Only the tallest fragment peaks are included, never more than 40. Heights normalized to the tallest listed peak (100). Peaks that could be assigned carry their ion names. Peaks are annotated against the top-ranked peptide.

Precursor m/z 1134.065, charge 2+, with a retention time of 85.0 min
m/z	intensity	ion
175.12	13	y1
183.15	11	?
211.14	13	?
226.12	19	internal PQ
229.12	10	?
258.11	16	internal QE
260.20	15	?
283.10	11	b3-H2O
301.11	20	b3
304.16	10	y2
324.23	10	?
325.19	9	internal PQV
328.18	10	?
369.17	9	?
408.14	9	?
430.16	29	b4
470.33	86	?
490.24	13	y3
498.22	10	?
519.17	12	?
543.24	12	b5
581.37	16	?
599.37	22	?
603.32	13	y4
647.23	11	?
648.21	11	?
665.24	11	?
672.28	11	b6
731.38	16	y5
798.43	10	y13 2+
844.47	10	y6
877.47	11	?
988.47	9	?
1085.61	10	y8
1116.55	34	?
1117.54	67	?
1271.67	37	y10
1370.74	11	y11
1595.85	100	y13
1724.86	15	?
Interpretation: DGQELEPQVGEQLLQLWER (very strong)
PTMs: none; Elemental formula: C99H155N27O34; Calculated mass: 2266.1230 Da; Protein's organism: Mus musculus; Stretches of unproven order: D1-Q3, P7-Q8, G10-E11, Q12-L13

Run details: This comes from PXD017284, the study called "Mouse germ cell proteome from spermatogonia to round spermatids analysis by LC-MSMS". The sample analysed here came from Mus musculus. The sample: material: male germ cells; time: round spermatids; fraction: fraction 1. Digestion protease: trypsin. Instrument: Q Exactive HF (fragmentation by HCD).